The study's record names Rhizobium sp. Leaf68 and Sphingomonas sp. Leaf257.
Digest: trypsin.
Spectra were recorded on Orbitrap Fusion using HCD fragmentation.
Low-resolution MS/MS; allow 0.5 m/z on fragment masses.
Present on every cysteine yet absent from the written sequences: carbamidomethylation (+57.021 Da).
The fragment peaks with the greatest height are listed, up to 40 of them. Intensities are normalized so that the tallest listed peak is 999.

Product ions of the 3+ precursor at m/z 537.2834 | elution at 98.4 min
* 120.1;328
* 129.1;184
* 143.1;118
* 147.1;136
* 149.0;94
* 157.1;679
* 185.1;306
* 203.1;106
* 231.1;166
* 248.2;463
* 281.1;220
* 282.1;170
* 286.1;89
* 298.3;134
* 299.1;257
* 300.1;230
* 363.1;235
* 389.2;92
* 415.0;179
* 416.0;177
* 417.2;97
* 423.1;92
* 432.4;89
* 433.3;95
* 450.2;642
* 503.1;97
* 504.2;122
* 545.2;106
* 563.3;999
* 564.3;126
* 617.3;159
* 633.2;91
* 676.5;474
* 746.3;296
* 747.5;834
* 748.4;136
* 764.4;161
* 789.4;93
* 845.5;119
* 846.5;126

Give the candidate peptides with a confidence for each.
ALTESDFVAILSDTK
P(correct): 99%

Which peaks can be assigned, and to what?
563.3 y5, 747.5 y7, 157.1 a2, 450.2 y4, 676.5 y6, 248.2 y2, 120.1 immonium F, 185.1 b2, 746.3 b7-H2O, 363.1 y3, 129.1 y1-H2O, 764.4 b7, 617.3 b6, 147.1 y1, 748.4 y7 M+1, 846.5 y8, 564.3 y5 M+1, 286.1 b3, 432.4 b8++

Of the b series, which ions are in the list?
b2, b3, b6, b7 and b8.

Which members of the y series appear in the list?
y1, y2, y3, y4, y5, y6, y7 and y8.

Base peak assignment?
It is y5 at m/z 563.3: the last 5 residues (LSDTK), charge 1+.

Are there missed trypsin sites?
None were missed.